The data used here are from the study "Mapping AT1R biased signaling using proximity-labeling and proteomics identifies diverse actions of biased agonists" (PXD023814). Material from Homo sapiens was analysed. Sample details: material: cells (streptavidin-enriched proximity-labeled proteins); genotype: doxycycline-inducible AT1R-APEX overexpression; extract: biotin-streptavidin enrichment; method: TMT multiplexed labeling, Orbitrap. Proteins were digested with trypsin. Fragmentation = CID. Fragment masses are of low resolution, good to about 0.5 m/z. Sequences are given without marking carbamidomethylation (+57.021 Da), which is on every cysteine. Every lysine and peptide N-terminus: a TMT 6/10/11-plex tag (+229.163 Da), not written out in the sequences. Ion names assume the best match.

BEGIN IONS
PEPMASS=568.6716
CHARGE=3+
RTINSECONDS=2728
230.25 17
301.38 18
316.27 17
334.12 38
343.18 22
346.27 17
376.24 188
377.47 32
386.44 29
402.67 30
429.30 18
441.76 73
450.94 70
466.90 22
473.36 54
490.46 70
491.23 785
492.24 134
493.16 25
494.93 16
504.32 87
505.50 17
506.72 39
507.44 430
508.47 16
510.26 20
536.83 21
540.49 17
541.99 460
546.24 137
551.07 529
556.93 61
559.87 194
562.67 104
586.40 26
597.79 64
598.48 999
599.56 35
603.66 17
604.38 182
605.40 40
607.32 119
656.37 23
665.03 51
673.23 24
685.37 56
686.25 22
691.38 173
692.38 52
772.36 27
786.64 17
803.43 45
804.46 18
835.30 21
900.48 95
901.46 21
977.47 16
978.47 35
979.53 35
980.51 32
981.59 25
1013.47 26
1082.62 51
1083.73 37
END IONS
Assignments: b1 = 343.18; y1 = 376.24; y5 2+ = 402.67; b6-H2O 2+ = 441.76; y6 2+ = 466.90; y2-H2O = 473.36; y2 = 491.23; y2 iso1 = 492.24; b7 2+ = 507.44; b8-H2O 2+ = 541.99; b8 2+ = 551.07; y8 2+ = 559.87; precursor-H2O 3+ = 562.67; b9-H2O 2+ = 598.48; y3 = 604.38; y3 iso1 = 605.40; b9 2+ = 607.32; b10 2+ = 665.03; b4 = 685.37; b4 iso1 = 686.25; y4 = 691.38; y4 iso1 = 692.38; b5 = 772.36; y5 = 804.46; b6 = 900.48; b6 iso1 = 901.46; b7 = 1013.47; b8-H2O = 1082.62; b8-H2O iso1 = 1083.73
Best candidate: LENVSQLSLDK
Confidence: 0.99
Modifications: only the fixed ones; Formula: C69[13C]8H132N16[15N]2O24; Backbone bonds with an ion: 9 of 10; Protein match: Poly(ADP-ribose) glycohydrolase (PARG, Q86W56); Species: Homo sapiens; Measured neutral mass: 1702.993 Da; Order not shown by the fragments: E2-N3